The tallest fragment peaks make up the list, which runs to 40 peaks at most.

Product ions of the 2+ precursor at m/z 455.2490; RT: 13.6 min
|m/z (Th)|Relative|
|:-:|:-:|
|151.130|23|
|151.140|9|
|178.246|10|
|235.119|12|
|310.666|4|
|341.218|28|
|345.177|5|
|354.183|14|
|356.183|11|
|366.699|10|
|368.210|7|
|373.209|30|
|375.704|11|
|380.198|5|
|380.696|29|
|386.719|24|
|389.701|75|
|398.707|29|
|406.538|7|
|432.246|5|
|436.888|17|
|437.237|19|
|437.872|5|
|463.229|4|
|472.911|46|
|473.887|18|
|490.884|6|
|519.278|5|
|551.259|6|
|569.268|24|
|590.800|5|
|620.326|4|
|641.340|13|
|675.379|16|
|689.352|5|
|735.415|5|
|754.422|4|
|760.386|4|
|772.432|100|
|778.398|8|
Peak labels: 519.278 -> y6 | 675.379 -> y7 | 772.432 -> y8 | 386.719 -> y8++ | 235.119 -> b2 | 620.326 -> b6 | 310.666 -> b6++ | 354.183 -> b7++ | 778.398 -> b8 | 389.701 -> b8++ | 754.422 -> y8-H2O | 373.209 -> b3-H2O | 689.352 -> b7-H2O | 345.177 -> b7-H2O++ | 760.386 -> b8-H2O | 380.696 -> b8-H2O++
ID: HPRTGASAL
Certainty: 99%
Molecular formula: C38H64N14O12; Calculated monoisotopic mass: 908.4828 Da; Precursor error: +0.7 ppm; Share of listed intensity explained: 51%; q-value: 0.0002; Protein match: Protein phosphatase 1 regulatory subunit 12C (PPP1R12C, Q9BZL4); Location: 223-231; Protein's organism: Homo sapiens; Observed mass: 908.483 Da

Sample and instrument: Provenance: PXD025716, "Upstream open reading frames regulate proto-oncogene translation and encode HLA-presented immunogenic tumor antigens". The sample derives from Homo sapiens. Experimental condition: material: CD34-enriched hematopoietic progenitor cells from mobilized blood; clinical group: benign (no hematological malignancy); extract: HLA class I peptides (W6/32 immunoaffinity); method: nano-LC-MS/MS, Orbitrap Fusion Lumos, CID, positive. Proteolytic digestion was not part of the sample preparation. The experiment used CID for fragmentation.